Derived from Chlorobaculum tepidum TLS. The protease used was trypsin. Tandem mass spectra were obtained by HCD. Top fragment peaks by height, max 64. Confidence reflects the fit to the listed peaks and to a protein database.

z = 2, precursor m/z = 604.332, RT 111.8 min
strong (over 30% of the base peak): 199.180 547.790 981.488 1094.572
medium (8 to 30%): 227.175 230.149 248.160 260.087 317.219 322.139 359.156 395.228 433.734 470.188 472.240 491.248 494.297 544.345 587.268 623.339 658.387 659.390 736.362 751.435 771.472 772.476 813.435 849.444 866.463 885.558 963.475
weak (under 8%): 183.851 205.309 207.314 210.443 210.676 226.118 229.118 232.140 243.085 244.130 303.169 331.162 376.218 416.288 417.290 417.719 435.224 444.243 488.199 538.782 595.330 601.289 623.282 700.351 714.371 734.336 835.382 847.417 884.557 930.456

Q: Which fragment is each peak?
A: 199.18 = a2; 227.18 = b2; 229.12 = internal-LD; 230.15 = y2-H2O; 244.13 = internal-DK; 248.16 = y2; 303.17 = y5-H2O^2+; 359.16 = internal-DDK; 376.22 = y6^2+; 395.23 = y3; 433.73 = y7^2+; 472.24 = b8-NH3^2+; 488.20 = internal-DDKE; 491.25 = y8^2+; 494.30 = y4; 538.78 = y9-H2O^2+; 547.79 = y9^2+; 595.33 = p-H2O^2+; 623.34 = y5; 714.37 = b6; 751.44 = y6; 813.44 = b7; 866.46 = y7; 963.48 = y8-H2O; 981.49 = y8; 1094.57 = y9

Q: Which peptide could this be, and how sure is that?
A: ILDDKEVFTK
Confidence: 99%

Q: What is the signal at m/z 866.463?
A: For m/z 866.463, the assignment is y7: the last 7 residues (DKEVFTK), charge 1+.

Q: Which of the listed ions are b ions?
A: b2, b6 and b7.

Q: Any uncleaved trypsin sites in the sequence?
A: Cleavage was missed after K5, for a total of 1.